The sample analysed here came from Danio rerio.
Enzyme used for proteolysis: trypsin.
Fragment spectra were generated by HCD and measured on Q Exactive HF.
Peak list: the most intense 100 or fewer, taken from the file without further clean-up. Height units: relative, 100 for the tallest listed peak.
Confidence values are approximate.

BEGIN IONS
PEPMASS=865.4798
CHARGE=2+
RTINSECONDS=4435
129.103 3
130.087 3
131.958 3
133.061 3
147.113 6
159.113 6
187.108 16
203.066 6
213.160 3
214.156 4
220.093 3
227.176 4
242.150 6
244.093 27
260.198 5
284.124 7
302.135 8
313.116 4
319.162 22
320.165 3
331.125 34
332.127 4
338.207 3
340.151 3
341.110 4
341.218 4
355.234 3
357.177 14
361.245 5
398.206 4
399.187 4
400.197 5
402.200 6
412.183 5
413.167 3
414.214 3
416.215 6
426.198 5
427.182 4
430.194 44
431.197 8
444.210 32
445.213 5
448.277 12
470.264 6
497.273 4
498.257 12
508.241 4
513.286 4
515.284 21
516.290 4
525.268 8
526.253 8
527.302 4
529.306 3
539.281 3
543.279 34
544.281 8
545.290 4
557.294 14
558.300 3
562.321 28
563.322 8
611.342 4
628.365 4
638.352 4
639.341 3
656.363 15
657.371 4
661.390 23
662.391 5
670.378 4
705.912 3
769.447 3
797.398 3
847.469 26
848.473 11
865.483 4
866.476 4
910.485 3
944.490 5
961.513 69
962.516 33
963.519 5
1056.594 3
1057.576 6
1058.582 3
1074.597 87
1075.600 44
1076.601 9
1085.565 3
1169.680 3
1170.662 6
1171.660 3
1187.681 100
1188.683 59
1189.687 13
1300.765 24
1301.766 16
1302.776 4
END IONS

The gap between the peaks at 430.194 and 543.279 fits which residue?
Between the peaks lies a gap of 113.085, matching leucine or isoleucine (L/I), for which the residue mass is 113.084.

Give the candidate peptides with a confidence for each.
VSDQIIINWVNSTLK
Confidence: confident, 99%

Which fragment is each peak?
129.10 y1-H2O, 130.09 y1-NH3, 147.11 y1, 159.11 a2, 187.11 b2, 203.07 int(SD), 214.16 int(QI-CO), 227.18 int(II), 242.15 int(QI), 244.09 int(DQ), 260.20 y2, 284.12 b3-H2O, 302.14 b3, 313.12 int(SDQ-H2O), 331.13 int(SDQ), 332.13 int(SDQ) M+1, 341.22 int(IIN), 355.23 int(QII), 357.18 int(DQI), 361.25 y3, 400.20 int(NWV), 402.20 a4, 412.18 b4-H2O, 413.17 b4-NH3, 414.21 int(INW), 416.22 int(NSTL), 430.19 b4, 431.20 b4 M+1, 444.21 int(SDQI), 445.21 int(SDQI) M+1, 448.28 y4, 470.26 int(DQII), 513.29 int(INWV), 515.28 a5, 516.29 a5 M+1, 525.27 b5-H2O, 526.25 b5-NH3, 527.30 int(IINW), 543.28 b5, 544.28 b5 M+1, 562.32 y5, 563.32 y5 M+1, 628.37 a6, 638.35 b6-H2O, 639.34 b6-NH3, 656.36 b6, 657.37 b6 M+1, 661.39 y6, 662.39 y6 M+1, 705.91 y12-H2O++, 769.45 b7, 847.47 y7, 848.47 y7 M+1, 865.48 precursor++, 944.49 y8-NH3, 961.51 y8, 962.52 y8 M+1, 963.52 y8 M+2, 1056.59 y9-H2O, 1057.58 y9-NH3, 1058.58 y9-NH3 M+1, 1074.60 y9, 1075.60 y9 M+1, 1076.60 y9 M+2, 1169.68 y10-H2O, 1170.66 y10-NH3, 1171.66 y10-NH3 M+1, 1187.68 y10, 1188.68 y10 M+1, 1189.69 y10 M+2, 1300.77 y11, 1301.77 y11 M+1, 1302.78 y11 M+2

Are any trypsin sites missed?
The peptide contains none.